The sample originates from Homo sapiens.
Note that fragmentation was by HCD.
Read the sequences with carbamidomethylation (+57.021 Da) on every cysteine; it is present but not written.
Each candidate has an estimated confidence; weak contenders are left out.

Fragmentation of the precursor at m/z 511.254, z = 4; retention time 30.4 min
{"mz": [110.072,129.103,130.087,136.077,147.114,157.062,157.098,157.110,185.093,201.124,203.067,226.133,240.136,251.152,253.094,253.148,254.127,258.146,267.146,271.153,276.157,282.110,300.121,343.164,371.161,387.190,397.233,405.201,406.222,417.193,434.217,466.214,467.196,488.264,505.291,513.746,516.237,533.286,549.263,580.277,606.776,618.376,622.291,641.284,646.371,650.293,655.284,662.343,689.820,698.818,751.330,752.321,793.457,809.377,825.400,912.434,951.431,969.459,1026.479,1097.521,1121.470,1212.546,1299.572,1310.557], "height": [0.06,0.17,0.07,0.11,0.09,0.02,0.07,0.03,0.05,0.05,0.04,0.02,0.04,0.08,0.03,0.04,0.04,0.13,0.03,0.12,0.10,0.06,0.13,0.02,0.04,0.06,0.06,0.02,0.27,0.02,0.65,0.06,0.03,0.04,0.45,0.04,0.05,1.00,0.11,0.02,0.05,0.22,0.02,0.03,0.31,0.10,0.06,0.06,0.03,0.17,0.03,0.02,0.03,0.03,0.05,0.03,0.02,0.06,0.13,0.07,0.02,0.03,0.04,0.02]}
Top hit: RNYVLPSDAGGSYKEEEK (99%)
Modified residues: none
Intensity explained: 87%
Species: Homo sapiens
Observed mass: 2040.987 Da
Explained peaks: [(129.10, "y(1)-H2O"), (130.09, "y(1)-NH3"), (136.08, "immonium Y"), (147.11, "y(1)"), (157.10, "PS-CO internal"), (185.09, "PS internal"), (203.07, "SD internal"), (254.13, "b(2)-NH3"), (258.15, "y(2)-H2O"), (267.15, "b(4)++"), (271.15, "b(2)"), (276.16, "y(2)"), (282.11, "PSD-H2O internal"), (300.12, "PSD internal"), (371.16, "PSDA internal"), (387.19, "y(3)-H2O"), (405.20, "y(3)"), (406.22, "a(3)"), (417.19, "b(3)-NH3"), (434.22, "b(3)"), (466.21, "y(13)+++"), (505.29, "a(4)"), (513.75, "y(9)++"), (516.24, "y(4)-H2O"), (533.29, "b(4)"), (549.26, "y(10)++"), (606.78, "y(11)++"), (618.38, "a(5)"), (641.28, "y(12)-H2O++"), (646.37, "b(5)"), (650.29, "y(12)++"), (662.34, "y(5)"), (689.82, "y(13)-H2O++"), (698.82, "y(13)++"), (825.40, "y(6)"), (912.43, "y(7)"), (969.46, "y(8)"), (1026.48, "y(9)"), (1097.52, "y(10)"), (1212.55, "y(11)"), (1299.57, "y(12)")]